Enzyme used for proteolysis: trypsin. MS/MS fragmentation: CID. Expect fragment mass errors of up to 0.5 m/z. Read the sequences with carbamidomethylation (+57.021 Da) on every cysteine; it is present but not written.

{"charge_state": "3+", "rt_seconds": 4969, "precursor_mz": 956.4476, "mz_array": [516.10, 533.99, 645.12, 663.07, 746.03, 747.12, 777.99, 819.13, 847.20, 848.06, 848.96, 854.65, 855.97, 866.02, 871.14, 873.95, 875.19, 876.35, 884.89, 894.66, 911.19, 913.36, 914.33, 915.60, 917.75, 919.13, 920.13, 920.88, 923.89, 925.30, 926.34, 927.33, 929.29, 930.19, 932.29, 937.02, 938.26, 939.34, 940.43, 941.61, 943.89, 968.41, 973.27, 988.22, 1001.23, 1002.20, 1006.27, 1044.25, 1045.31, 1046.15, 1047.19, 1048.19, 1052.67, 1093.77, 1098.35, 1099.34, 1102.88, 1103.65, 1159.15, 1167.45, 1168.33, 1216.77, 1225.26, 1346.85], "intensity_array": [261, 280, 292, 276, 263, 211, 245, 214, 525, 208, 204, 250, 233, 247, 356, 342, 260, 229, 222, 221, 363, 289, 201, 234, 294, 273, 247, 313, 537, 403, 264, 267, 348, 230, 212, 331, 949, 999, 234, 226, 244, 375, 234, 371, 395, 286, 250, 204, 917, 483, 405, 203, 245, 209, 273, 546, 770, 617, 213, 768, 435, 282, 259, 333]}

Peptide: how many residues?
Residue count: 25.

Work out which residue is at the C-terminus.
Arginine, R.

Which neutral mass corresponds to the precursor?
From (m/z − 1.00728) × 3 we get 2866.321 Da.

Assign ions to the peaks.
y4: 516.10
y5 +E: 645.12
y7 +TT: 847.20
y18++: 1045.31
y19++ +D: 1102.88
y20++ +E: 1167.45
y21++ +V: 1216.77
b5: 533.99
b6 +E: 663.07
b7 +D: 777.99
b14++: 819.13
b16++ +LA: 911.19
b24++: 1346.85
y7 13C: 848.06

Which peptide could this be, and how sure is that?
* (ac)-ASSM(ox)VEDPNFQEDQLASLTTEDIIR | confident

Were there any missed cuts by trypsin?
None.

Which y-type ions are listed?
y4, y5, y7, y18, y19, y20 and y21.

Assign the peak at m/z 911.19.
The annotation at m/z 911.19 is b16++, which stands for the first 16 residues (ASSMVEDPNFQEDQLA), charge 2+.